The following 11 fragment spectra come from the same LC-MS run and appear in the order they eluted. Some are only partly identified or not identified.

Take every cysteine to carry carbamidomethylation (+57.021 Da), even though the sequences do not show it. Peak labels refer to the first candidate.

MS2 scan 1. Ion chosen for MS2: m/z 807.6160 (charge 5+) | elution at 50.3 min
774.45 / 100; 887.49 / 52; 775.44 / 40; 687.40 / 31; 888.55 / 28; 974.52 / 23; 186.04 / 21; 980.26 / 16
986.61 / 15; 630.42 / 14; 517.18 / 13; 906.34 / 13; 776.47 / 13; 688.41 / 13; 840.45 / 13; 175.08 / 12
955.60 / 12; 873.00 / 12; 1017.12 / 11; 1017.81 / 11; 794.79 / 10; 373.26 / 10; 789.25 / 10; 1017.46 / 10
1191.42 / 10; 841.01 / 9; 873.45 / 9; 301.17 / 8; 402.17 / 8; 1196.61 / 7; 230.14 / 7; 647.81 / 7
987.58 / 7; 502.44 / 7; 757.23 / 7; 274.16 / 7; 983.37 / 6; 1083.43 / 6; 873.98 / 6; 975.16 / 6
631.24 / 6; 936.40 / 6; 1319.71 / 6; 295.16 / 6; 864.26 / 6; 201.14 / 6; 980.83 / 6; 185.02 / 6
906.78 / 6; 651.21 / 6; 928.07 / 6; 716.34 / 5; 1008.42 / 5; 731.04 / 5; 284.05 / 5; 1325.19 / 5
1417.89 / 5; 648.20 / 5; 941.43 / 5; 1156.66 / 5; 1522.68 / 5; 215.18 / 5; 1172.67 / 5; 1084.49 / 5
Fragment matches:
ion	m/z
y1	175.08
b2	186.04
y2	274.16
b3-NH3	284.05
b3	301.17
y3	373.26
b4	402.17
y4	502.44
b5	517.18
y5	630.42
y5 M+1	631.24
y6	687.40
y6 M+1	688.41
y7	774.45
y7 M+1	775.44
b8	789.25
b23+++	840.45
b24+++ or y24-H2O+++	873.45
y8	887.49
y8 M+1	888.55
b25+++	906.34
b9	936.40
b27+++	974.52
b18++	980.26
y9	986.61
y9 M+1	987.58
b28+++	1017.12
b10	1083.43
b10 M+1	1084.49
b22++	1191.42
b11	1196.61
y13	1417.89
Match: GKDTN[+0.9840]GSQFFITTKPTPHLDGHHVVFGQVISGQEVVR
Conf.: 95%
Competing matches: none in contention
Calculated mass: 4033.0446 Da; Error: -0.2 ppm; Source protein: Peptidyl-prolyl cis-trans isomerase G (PPIG, Q13427); Observed mass: 4033.044 Da; Order taken from the database: G1-K2, G6-Q8, T12-H18, L19-H22, F26-G27

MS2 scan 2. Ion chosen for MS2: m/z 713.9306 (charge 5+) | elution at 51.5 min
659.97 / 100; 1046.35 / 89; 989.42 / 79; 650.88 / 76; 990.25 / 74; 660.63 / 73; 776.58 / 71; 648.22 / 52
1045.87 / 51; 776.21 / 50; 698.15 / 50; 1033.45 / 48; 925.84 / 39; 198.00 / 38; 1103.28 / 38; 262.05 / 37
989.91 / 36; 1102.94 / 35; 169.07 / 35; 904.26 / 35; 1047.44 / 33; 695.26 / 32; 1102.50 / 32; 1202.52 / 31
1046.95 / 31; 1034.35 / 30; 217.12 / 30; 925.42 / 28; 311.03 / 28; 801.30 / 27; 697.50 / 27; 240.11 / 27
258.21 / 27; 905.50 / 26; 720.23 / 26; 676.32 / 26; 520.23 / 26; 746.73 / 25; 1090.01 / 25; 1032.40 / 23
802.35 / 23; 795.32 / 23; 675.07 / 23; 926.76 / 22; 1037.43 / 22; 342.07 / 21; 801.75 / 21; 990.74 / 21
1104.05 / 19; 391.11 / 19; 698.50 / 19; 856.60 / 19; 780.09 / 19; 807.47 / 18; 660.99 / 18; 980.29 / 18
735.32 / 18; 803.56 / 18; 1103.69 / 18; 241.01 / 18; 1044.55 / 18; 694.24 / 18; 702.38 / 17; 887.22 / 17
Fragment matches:
ion	m/z
a2	217.12
y2	262.05
y3	391.11
y4	520.23
y5	648.22
b16+++	659.97
y7	776.21
b13++	780.09
y8-NH3	887.22
y8	904.26
b15++	925.84
b16++	989.42
y9	1033.45
y9 M+1	1034.35
b9	1037.43
b17++	1046.35
b18++	1102.94
Match: LMAEREYGSCSHHYQQLLQSLEQGAQEESR via the M+1 peak
Conf.: 90%
Competing matches: none in contention
Calculated mass: 3563.6158 Da; Source protein: Plectin (PLEC, Q15149); Observed mass: 3564.617 Da (M+1 peak); Order taken from the database: L1-S9, C10-H13, Y14-Q15, Q19-L21, G24-A25, S29-R30

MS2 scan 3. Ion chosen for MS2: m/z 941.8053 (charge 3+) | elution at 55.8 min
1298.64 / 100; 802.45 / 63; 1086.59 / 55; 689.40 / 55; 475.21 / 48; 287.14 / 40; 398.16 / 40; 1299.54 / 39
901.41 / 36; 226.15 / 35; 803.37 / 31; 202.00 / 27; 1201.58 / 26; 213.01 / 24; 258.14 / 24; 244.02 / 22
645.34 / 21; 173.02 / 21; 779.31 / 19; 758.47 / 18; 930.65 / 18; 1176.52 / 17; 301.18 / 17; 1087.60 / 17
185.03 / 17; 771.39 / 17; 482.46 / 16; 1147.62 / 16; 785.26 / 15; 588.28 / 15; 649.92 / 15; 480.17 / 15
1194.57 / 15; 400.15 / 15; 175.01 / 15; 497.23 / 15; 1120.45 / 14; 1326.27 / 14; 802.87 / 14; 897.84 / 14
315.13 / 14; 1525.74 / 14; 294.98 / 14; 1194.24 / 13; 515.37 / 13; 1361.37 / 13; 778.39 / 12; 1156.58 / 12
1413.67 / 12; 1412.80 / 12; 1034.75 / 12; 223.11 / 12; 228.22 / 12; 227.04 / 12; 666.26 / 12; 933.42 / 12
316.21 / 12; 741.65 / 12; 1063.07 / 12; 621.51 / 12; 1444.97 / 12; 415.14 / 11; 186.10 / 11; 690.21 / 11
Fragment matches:
ion	m/z
b2	173.02
y1	175.01
b3-H2O	226.15
b3	244.02
y2-NH3 or a4	287.14
b4	315.13
y3-H2O	400.15
y4	475.21
y9++	515.37
y5	588.28
b8-H2O	645.34
y12++	649.92
y6	689.40
y6 M+1	690.21
y14++	771.39
y21+++	779.31
y7	802.45
b16-H2O++	802.87
b18++	897.84
y8	901.41
y10	1086.59
y10 M+1	1087.60
b12	1120.45
b24-H2O++	1194.57
y11	1201.58
y12	1298.64
y12 M+1	1299.54
y25++	1326.27
b15	1525.74
Match: ATAASSSSLEKSYELPDGQVITIGNER
Conf.: 99%
Competing matches: none in contention
Calculated mass: 2822.3934 Da; Error: +0.2 ppm; Observed mass: 2822.394 Da; Order taken from the database: A1-T2, S7-S12, E14-L15, G24-E26

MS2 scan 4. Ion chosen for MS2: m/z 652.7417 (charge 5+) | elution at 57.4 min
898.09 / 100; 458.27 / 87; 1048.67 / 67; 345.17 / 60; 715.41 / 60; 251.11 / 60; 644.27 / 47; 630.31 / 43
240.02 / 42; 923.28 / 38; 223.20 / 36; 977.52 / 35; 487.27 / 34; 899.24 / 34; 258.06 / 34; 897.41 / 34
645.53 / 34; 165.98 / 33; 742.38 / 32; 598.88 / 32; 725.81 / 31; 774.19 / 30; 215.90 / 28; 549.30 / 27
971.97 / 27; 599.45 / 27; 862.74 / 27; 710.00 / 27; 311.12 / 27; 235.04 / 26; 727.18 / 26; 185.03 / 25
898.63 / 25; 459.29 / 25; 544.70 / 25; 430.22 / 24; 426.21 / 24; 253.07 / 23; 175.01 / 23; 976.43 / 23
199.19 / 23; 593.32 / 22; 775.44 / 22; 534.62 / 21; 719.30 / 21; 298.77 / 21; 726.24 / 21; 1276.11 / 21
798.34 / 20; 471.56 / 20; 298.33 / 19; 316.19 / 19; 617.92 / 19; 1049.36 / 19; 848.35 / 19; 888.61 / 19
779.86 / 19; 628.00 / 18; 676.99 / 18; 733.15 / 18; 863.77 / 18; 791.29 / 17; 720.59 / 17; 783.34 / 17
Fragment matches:
ion	m/z
y1	175.01
a2	223.20
b2	251.11
y5++	298.33
y3	345.17
y4	458.27
y4 M+1	459.29
y9++ or b14-H2O+++	549.30
y15+++	598.88
y18+++	725.81
y13++	798.34
y15++	897.41
y26+++	1049.36
b21++	1276.11
Match: IHNEDNSQFKDHPTLNDRYLLLHLLGR via the M+1 peak
Conf.: 98%
Competing matches: none in contention
Calculated mass: 3257.6694 Da; Source protein: Serine/threonine-protein kinase tousled-like 2 (TLK2, Q86UE8); Observed mass: 3258.672 Da (M+1 peak); Order taken from the database: N3-F9, K10-H12, P13-T14, L15-L21, L25-G26

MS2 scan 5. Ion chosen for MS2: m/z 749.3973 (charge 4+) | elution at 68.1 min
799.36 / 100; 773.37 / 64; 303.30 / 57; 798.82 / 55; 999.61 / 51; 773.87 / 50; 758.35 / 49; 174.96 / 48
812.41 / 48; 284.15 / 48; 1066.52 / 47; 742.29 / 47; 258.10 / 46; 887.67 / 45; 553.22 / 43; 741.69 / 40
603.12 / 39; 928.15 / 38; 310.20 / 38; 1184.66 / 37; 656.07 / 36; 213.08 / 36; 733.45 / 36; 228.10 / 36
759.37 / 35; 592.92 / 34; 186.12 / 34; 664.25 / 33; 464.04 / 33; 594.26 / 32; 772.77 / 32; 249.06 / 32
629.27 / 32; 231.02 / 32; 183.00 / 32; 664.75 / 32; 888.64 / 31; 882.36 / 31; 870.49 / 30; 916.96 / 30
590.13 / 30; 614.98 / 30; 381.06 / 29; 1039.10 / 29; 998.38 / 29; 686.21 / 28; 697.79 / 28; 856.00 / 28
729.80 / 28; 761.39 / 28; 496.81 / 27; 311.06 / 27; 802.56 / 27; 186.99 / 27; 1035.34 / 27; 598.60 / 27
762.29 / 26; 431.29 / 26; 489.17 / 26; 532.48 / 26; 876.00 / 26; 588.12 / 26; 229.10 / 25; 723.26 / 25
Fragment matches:
ion	m/z
y1	174.96
y4	489.17
y18+++	656.07
y14++	741.69
y25+++	870.49
b24++	1184.66
Match: QAGKSVGVVTTTRVQHASPAGTYAHTVNR via the M+1 peak
Conf.: 25%
Competing matches: anything else [75%]
Observed mass: 2993.560 Da (M+1 peak)

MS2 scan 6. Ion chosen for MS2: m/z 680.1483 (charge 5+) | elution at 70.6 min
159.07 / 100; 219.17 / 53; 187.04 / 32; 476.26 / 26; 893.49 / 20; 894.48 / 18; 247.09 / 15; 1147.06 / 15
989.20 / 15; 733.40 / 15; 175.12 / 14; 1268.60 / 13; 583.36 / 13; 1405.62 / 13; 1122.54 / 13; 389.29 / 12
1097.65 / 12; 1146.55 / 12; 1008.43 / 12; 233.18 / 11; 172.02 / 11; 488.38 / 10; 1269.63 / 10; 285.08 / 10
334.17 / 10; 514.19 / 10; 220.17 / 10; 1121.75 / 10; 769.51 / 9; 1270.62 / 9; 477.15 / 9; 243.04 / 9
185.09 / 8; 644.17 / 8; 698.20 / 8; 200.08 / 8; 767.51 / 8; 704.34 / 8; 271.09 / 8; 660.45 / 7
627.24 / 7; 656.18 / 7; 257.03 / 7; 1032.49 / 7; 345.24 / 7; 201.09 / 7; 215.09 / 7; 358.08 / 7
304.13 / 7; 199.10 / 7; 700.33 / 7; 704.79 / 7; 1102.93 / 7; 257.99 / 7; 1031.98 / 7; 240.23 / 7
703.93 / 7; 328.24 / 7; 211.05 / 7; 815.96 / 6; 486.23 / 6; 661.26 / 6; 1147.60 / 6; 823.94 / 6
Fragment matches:
ion	m/z
a2	159.07
y1	175.12
b2	187.04
y3-NH3	328.24
b3	334.17
y3	345.24
y4	476.26
y4 M+1	477.15
b7-NH3	700.33
y7	733.40
y13++	767.51
y8	893.49
y9	1008.43
y18++	1032.49
y20++	1146.55
y11	1268.60
y11 M+1	1269.63
y12	1405.62
Match: SVFVGNLPYKVEESAIEKHFLDCGSIMAVR via the M+1 peak
Conf.: 90%
Competing matches: none in contention
Calculated mass: 3394.7054 Da; Source protein: RNA-binding protein 34 (RBM34, P42696); Observed mass: 3395.705 Da (M+1 peak); Order taken from the database: S1-V2, V4-K10, V11-E12, E13-E17, F20-L21, G24-I26, A28-V29

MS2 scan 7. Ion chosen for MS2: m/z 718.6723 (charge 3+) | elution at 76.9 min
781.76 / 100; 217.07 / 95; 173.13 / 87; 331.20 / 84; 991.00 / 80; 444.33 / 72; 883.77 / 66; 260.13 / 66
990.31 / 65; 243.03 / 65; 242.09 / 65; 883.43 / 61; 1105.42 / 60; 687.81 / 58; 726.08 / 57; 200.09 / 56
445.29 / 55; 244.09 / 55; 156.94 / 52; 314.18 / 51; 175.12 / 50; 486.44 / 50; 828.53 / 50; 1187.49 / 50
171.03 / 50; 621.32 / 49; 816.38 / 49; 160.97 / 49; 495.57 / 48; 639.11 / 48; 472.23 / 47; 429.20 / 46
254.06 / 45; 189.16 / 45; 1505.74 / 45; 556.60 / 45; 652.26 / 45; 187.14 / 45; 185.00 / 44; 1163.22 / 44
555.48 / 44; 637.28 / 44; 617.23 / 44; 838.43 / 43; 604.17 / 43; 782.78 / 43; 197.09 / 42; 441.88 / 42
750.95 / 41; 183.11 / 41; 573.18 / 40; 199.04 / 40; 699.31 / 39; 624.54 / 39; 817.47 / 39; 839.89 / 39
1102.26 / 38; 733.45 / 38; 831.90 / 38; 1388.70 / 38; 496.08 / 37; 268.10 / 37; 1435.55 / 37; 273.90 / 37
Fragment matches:
ion	m/z
b2	173.13
b3 or y2	260.13
y3	331.20
y4	444.33
b6-H2O or y5	573.18
y14++	839.89
y17++	991.00
y12	1505.74
Match: ATSESDGRCWMDALELALK via the M+1 peak
Conf.: 85%
Competing matches: anything else [15%]
Calculated mass: 2151.9929 Da; Source protein: Oxysterol-binding protein-related protein 8 (OSBPL8, Q9BZF1); Observed mass: 2152.995 Da (M+1 peak); Order taken from the database: A1-T2, S3-S5, D6-G7, R8-E15, A17-K19

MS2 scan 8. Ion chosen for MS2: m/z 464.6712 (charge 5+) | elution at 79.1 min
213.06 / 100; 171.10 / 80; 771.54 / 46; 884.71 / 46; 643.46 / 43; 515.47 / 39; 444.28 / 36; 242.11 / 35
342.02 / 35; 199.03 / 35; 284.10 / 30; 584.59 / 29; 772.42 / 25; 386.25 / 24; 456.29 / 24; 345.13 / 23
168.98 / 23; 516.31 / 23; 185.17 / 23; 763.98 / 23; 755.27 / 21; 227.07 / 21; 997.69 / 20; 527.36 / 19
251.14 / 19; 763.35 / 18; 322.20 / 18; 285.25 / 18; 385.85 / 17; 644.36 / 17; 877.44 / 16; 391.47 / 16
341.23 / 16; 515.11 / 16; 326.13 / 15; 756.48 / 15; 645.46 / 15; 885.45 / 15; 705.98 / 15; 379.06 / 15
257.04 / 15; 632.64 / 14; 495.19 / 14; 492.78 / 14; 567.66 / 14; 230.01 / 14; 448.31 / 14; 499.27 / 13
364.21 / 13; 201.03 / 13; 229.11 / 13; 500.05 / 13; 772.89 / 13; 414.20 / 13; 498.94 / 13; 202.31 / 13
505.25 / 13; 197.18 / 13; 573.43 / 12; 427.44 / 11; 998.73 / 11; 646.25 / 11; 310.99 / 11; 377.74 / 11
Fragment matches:
ion	m/z
b2	171.10
b3	242.11
y6++ or b4-NH3	322.20
y3	345.13
y7++	386.25
y4	444.28
y5	515.47
y6	643.46
y6 M+1	644.36
y12++	705.98
y7	771.54
y7 M+1	772.42
y8	884.71
y9	997.69
y9 M+1	998.73
Match: GLAPDLPEDLYHLIKKAVAVR via the M+1 peak
Conf.: 99%
Competing matches: none in contention
Calculated mass: 2317.3158 Da; Source protein: Small ribosomal subunit protein uS15 (RPS13, P62277); Observed mass: 2318.320 Da (M+1 peak); Order taken from the database: G1-L2, P4-D9, L10-H12, A19-R21

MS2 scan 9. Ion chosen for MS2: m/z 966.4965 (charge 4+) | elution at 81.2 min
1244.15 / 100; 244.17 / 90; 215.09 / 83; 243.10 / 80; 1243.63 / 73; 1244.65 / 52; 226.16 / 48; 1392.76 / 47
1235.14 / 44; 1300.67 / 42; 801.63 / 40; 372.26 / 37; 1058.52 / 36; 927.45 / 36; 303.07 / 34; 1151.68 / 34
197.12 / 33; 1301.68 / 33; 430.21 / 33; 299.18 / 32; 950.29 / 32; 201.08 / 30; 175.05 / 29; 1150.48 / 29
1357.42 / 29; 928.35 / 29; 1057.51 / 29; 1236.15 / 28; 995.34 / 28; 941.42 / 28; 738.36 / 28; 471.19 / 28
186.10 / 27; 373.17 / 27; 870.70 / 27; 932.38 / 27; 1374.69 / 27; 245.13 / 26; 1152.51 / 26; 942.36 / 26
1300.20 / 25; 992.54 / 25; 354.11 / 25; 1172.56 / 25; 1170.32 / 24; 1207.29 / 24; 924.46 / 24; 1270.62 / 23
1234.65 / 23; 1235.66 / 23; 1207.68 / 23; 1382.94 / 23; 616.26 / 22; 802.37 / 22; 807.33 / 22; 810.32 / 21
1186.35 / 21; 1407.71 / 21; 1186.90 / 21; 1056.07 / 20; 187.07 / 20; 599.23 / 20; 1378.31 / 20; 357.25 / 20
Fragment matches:
ion	m/z
a2	215.09
y2-H2O	226.16
b2	243.10
y2	244.17
y3	372.26
b5	599.23
y5	616.26
y7	801.63
y8	932.38
b19-H2O++	1056.07
y19++	1058.52
y10 or y21++	1150.48
y22++ or b22++	1186.35
b33+++ or y33+++	1207.29
b23-H2O++	1234.65
b23++	1243.63
b24++	1300.20
b12-H2O	1374.69
b12	1392.76
y26++	1407.71
Match: EIIQDVTLHDLDVANARPQGGQDILSMMGQLMKPK via the M+1 peak
Conf.: 85%
Competing matches: anything else [15%]
Calculated mass: 3860.9587 Da; Source protein: RuvB-like 1 (RUVBL1, Q9Y265); Observed mass: 3861.957 Da (M+1 peak); Order taken from the database: E1-I2, I3-D5, V6-H9, D10-D12, V13-A16, R17-D23, L25-M27, G29-Q30, L31-M32, P34-K35

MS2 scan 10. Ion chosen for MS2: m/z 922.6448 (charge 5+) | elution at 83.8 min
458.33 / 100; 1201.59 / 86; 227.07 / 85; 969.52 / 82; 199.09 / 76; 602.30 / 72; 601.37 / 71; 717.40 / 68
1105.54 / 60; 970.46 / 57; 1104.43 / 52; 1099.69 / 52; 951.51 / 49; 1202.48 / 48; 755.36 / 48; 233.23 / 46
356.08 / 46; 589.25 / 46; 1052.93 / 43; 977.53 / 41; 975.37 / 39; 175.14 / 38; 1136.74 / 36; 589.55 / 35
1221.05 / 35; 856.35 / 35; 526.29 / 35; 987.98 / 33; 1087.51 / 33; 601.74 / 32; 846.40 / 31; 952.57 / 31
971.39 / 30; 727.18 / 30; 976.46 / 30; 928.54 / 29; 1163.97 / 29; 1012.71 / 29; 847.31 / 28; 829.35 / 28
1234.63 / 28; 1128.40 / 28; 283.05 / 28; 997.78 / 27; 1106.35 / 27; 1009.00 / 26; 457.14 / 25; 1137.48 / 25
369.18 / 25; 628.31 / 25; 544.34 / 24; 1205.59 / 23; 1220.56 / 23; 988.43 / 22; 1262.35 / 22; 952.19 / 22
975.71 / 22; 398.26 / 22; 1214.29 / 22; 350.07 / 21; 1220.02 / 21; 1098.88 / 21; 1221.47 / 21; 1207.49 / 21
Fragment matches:
ion	m/z
y1	175.14
a2	233.23
y4	458.33
y5	589.25
y10++	601.37
a6	628.31
y6	717.40
b7	755.36
y7-NH3	829.35
y7	846.40
b8	856.35
y16++	952.19
b9	969.52
b9 M+1	970.46
y8	975.37
b29+++	1098.88
y9	1104.43
b11-H2O	1105.54
b11-H2O M+1	1106.35
b20++	1137.48
y10	1201.59
y10 M+1	1202.48
b12-NH3	1234.63
Match: FLSNGHVTIPGQQDKDMFQETMEAMRIMGIPEEEQMGLLR via the M+2 peak
Conf.: 85%
Competing matches: anything else [15%]
Calculated mass: 4606.1787 Da; Source protein: Myosin-9 (MYH9, P35579); Observed mass: 4608.188 Da (M+2 peak); Order taken from the database: F1-V7, P10-E20, T21-A24, M25-G29, G37-L39

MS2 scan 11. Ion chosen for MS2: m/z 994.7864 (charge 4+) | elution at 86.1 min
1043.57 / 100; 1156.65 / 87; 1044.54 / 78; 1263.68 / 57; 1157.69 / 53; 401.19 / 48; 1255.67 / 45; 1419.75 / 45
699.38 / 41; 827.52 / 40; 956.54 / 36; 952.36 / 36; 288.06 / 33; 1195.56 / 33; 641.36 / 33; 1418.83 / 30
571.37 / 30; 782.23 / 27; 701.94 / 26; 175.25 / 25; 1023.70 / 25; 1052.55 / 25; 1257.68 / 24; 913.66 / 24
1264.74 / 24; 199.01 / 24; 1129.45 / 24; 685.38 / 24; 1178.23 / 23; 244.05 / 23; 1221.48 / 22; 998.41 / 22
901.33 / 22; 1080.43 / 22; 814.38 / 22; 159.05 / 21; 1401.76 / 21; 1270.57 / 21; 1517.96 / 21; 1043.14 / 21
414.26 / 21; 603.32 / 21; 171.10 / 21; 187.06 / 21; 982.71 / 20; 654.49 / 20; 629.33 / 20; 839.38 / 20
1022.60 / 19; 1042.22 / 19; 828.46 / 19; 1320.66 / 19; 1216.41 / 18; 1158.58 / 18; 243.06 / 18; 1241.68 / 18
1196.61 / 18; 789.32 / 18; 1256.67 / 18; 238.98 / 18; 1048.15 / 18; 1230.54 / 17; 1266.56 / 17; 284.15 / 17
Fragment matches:
ion	m/z
a2	171.10
b2	199.01
y2	288.06
y3	401.19
y7++	414.26
y5	571.37
b6	641.36
y6	699.38
y7	827.52
y7 M+1	828.46
y8	956.54
b9	1022.60
y9	1043.57
y9 M+1	1044.54
y10	1156.65
y10 M+1	1157.69
y11	1255.67
y11 M+1	1256.67
b11	1263.68
b11 M+1	1264.74
y12	1418.83
y13	1517.96
Match: VVKGEKSFFLQPGEQLEQGIQDVYVLSEQQGLLLR via the M+1 peak
Conf.: 98%
Competing matches: none in contention
Calculated mass: 3974.1153 Da; Source protein: Major vault protein (MVP, Q14764); Observed mass: 3975.116 Da (M+1 peak); Order taken from the database: K3-K6, S7-F9, L10-Q11, P12-D22, G31-L32, L34-R35

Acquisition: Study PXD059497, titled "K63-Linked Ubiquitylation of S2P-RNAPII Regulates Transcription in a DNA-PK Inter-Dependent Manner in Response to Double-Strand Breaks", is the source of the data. The sample is from Homo sapiens. Conditions of this sample: strain: U2OS; material: cell lysate immunoprecipitate; treatment: neocarzinostatin; time: 30 min; antibody: S2P-RNAPII; extract: immunoprecipitation, on-bead digestion. Digestion enzyme: trypsin. Mass spectrometer: Orbitrap Fusion Lumos. Fragmentation method: HCD. MS2 resolution: low (0.5 m/z tolerance).